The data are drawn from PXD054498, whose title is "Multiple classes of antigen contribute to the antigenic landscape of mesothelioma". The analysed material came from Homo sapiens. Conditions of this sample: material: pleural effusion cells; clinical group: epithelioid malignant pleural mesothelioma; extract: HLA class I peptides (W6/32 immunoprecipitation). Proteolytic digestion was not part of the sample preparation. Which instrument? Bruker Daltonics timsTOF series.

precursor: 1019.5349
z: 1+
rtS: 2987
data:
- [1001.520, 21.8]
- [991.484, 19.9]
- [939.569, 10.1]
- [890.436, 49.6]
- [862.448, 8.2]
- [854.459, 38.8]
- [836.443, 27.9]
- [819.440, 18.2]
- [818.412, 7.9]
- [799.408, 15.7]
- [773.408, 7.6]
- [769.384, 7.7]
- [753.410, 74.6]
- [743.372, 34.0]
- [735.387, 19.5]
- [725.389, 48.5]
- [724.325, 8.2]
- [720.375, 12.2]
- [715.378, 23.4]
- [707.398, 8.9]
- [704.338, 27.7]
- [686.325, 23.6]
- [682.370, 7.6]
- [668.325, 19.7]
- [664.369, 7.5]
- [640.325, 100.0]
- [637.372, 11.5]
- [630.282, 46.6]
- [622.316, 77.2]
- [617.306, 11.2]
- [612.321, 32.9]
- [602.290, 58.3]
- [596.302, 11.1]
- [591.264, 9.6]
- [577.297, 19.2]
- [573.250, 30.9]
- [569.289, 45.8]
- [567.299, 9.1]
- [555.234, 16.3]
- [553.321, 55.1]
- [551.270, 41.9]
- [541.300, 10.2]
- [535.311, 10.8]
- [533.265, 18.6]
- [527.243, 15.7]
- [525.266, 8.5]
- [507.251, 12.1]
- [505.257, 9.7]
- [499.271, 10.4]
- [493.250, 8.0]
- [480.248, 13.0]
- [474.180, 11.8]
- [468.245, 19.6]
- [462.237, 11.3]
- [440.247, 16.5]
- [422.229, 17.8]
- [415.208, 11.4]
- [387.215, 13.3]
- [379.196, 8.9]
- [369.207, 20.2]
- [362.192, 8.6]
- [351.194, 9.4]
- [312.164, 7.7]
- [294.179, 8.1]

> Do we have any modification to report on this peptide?
No, nothing to report.

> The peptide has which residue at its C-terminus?
F = phenylalanine.

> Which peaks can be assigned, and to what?
369.207 → internal GPIT
387.215 → internal TALT
440.247 → a5
468.245 → b5
541.300 → a6
551.270 → b6-H2O
569.289 → b6
622.316 → b7-H2O
640.325 → b7
753.410 → b8
836.443 → b9-H2O
854.459 → b9
1001.520 → precursor-H2O

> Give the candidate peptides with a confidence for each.
AEGPITALTF - almost certain

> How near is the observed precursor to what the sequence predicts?
-5.8 ppm, based on a calculated m/z of 1019.5408.

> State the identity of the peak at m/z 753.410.
For m/z 753.410, the assignment is b8: the first 8 residues (AEGPITAL), charge 1+.

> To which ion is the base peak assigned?
m/z: 640.325 | Ion: b7 | Description: the first 7 residues (AEGPITA), charge 1+

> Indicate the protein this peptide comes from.
Solute carrier family 12 member 9 (SLC12A9, Q9BXP2), residues 861 to 870.